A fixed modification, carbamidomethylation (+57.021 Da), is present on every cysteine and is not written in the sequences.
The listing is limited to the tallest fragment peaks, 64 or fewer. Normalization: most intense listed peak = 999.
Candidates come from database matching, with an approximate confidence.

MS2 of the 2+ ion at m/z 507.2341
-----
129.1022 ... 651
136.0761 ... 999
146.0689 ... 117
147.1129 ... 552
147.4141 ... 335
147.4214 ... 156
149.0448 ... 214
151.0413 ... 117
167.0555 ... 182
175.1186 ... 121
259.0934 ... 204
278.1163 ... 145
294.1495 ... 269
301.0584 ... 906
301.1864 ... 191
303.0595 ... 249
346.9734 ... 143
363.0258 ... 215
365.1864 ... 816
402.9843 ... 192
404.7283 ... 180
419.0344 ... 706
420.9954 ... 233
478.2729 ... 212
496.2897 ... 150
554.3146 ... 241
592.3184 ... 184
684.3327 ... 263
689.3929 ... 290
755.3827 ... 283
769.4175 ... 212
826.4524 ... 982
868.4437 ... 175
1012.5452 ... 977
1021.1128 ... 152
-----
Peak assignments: 147.1129 y1 +K, 294.1495 y2 +M[+15.9949], 365.1864 y3 +A, 478.2729 y4 +I, 592.3184 y5 +N, 755.3827 y6 +Y, 259.0934 b2 +EE, 129.1022 y1-H2O, 301.1864 y3-CH4SO, 136.0761 imm. Y
Possible identities:
1. EEYNIAM[+15.9949]K	confident, 99%
Modifications: oxidation on M7; Elemental formula: C43H68N10O16S; Calculated mass: 1012.4535 Da; Precursor mass error: +0.1 ppm; Explained intensity: 36%; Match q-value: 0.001; Order not fixed by the main ion series: none

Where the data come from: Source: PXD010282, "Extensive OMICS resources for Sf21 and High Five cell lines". The study's record names Spodoptera frugiperda and Trichoplusia ni. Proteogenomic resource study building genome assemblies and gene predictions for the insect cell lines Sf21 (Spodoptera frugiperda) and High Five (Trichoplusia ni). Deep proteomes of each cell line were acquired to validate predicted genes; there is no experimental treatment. Digest: trypsin. Charge deconvolution was applied to those fragments whose charge was readable.